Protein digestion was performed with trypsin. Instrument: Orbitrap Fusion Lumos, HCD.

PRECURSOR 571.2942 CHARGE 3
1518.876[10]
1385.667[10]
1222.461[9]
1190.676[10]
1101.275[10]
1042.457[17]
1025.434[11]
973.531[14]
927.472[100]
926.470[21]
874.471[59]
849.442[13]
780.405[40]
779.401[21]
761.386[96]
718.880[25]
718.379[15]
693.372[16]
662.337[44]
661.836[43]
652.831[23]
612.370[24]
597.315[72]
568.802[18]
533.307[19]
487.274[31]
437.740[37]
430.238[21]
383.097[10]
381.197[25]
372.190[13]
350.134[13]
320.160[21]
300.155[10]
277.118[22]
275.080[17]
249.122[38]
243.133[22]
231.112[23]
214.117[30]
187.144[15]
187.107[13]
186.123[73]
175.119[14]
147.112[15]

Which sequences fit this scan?
EFLEGYVIGQDSAKR
P(correct): 99%

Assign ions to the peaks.
y1	175.12
y7	761.39
y7++	381.20
y8	874.47
y8++	437.74
y9	973.53
y9++	487.27
y10++	568.80
y11++	597.32
y12++	661.84
y13++	718.38
b2	277.12
y12-H2O++	652.83
b3-H2O	372.19
a2	249.12
LE internal	243.13
LEG internal	300.16
GYV internal	320.16
EGY internal	350.13
y12++ M+1	662.34
y13++ M+1	718.88

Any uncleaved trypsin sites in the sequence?
Uncut after K14; total 1.

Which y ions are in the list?
y1, y7, y8, y9, y10, y11, y12 and y13.

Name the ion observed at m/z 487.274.
The peak at m/z 487.274 is assigned to y9++, which represents the last 9 residues (VIGQDSAKR), charge 2+.

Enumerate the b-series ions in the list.
b2.